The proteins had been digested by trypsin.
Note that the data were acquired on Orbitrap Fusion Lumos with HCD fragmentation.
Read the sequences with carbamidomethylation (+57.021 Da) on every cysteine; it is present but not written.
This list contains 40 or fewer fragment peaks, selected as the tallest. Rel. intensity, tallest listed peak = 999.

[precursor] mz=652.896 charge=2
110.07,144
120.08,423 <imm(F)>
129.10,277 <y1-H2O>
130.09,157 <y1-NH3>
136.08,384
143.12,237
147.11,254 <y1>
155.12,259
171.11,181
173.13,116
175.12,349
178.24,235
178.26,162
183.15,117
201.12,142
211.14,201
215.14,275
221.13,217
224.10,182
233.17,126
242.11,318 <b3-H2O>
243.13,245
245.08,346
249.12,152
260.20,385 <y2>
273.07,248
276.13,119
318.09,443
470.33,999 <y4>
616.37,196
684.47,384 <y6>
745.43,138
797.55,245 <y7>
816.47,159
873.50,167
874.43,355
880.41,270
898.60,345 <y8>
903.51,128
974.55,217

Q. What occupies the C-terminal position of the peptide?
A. K, that is, lysine.

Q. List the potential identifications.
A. GTTFTITIPLLK
P(correct): 99%
Competing matches: nothing close